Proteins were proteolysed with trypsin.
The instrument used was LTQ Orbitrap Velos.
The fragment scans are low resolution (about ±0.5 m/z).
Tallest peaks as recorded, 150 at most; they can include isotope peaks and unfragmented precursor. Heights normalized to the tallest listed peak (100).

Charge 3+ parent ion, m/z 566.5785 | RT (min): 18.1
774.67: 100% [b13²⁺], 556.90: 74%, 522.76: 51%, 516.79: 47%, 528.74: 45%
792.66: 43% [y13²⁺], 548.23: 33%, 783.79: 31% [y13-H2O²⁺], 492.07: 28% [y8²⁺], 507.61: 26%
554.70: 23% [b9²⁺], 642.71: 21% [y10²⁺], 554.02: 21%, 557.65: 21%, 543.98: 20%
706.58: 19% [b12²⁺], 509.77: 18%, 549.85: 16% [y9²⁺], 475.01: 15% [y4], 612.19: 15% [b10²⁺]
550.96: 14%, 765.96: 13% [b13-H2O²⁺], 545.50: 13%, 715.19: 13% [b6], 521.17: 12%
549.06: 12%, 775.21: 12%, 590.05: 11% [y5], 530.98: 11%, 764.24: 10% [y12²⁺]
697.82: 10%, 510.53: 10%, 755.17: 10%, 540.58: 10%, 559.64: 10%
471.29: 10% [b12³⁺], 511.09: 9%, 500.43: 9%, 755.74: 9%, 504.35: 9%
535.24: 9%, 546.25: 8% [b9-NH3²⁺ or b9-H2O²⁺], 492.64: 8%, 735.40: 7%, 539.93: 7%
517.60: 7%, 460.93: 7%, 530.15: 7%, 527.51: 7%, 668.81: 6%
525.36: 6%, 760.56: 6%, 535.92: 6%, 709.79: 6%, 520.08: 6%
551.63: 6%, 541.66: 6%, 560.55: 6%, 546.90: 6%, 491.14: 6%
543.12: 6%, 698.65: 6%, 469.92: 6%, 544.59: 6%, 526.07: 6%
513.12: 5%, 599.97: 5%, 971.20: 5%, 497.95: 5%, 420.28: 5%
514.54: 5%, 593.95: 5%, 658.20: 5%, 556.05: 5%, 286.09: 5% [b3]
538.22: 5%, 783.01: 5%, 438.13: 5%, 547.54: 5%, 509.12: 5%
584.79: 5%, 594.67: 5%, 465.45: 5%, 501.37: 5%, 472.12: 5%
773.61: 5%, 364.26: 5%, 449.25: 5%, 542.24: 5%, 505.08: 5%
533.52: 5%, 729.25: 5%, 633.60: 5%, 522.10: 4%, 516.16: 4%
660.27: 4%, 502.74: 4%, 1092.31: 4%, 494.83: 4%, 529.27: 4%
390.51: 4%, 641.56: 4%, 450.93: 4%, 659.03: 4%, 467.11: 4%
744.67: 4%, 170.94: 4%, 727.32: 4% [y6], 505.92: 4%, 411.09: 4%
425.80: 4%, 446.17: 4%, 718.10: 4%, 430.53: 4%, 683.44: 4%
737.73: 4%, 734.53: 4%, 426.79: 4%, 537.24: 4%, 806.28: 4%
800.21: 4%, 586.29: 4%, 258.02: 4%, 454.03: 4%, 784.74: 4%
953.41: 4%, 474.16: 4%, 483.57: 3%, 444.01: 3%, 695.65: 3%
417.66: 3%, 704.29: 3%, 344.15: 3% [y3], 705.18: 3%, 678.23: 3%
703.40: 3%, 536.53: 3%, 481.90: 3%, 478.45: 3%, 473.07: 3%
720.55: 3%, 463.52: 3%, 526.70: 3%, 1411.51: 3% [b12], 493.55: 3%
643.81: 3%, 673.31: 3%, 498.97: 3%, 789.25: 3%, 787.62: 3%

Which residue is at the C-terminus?
Methionine, written M.

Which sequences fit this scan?
IGDQWDKQHDMGHM
Conf.: secure, 99%

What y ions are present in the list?
y3, y4, y5, y6, y8, y9, y10, y12 and y13.

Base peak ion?
That's b13²⁺ at m/z 774.67, in other words the first 13 residues (IGDQWDKQHDMGH), charge 2+.

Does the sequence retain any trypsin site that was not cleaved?
1 in total, after K7.

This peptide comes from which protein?
Fibronectin (FN1, P02751), residues 480 to 493.